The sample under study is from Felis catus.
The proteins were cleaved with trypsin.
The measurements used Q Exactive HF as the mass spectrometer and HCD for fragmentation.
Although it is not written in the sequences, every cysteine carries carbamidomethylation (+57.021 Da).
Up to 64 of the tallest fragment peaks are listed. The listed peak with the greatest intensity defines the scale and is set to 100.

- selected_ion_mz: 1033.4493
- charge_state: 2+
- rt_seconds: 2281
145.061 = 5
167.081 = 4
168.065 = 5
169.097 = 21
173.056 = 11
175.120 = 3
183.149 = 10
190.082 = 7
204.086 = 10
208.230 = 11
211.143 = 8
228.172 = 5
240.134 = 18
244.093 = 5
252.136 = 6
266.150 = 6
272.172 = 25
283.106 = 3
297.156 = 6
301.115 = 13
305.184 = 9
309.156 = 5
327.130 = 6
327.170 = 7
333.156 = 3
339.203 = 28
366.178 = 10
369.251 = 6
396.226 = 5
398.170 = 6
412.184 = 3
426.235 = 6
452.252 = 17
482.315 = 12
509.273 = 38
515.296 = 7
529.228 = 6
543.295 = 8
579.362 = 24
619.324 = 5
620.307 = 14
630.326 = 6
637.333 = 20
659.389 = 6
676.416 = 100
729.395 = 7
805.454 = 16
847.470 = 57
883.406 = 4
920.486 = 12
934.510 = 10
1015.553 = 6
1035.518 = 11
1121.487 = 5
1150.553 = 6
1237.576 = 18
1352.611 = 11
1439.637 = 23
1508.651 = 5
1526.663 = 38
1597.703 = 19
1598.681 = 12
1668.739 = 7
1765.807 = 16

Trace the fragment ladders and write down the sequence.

Charge 2+ and m/z 1033.4493 put the neutral mass of the precursor at 2064.884 Da.

We read the y series from the C-terminus, starting from water plus a proton (19.018):
y1 175.120: +156.102 = R
y2 272.172: +97.052 = P
y4 482.315: +210.143 = perhaps L/I + P (order unknown)
y5 579.362: +97.047 = P
y6 676.416: +97.054 = P
y7 805.454: +129.038 = E
y8 920.486: +115.032 = D
y9 1035.518: +115.032 = D
y10 1150.553: +115.035 = D
y11 1237.576: +87.023 = S
y12 1352.611: +115.035 = D
y13 1439.637: +87.026 = S
y14 1526.663: +87.026 = S
y15 1597.703: +71.040 = A
y16 1668.739: +71.036 = A
y17 1765.807: +97.068 = P
Difference between MH+ and the last y ion: 300.08 = a gap of unknown composition

Reading from the N-terminal end, the b series starts at a proton (1.007):
b2 173.056: +172.049 = perhaps D + G (order unknown)
b3 301.115: +128.059 = Q
b4 398.170: +97.055 = P

Putting the steps together: [172.049]QPAASSDSDDDEPP[210.143]PR. This is not a full sequence.

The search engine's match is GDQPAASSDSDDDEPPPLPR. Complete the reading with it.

The gap of 172.049 is GD, calculated 172.048.
The gap of 210.143 is PL, calculated 210.137.
Total: 2064.887 Da calculated, 2064.884 Da from the precursor.

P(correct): 0.99
Interpreted peaks:
- 145.061: a2
- 169.097: internal PA
- 173.056: b2
- 175.120: y1
- 183.149: internal PL-CO
- 211.143: internal PL
- 240.134: internal PAA
- 244.093: internal DQ
- 272.172: y2
- 283.106: b3-H2O
- 297.156: internal QPA
- 301.115: b3
- 327.170: internal PAAS
- 398.170: b4
- 412.184: internal DQPA
- 482.315: y4
- 529.228: internal PAASSD
- 579.362: y5
- 659.389: y6-NH3
- 676.416: y6
- 805.454: y7
- 883.406: y17(2+)
- 920.486: y8
- 1035.518: y9
- 1150.553: y10
- 1237.576: y11
- 1352.611: y12
- 1439.637: y13
- 1508.651: y14-H2O
- 1526.663: y14
- 1597.703: y15
- 1668.739: y16
- 1765.807: y17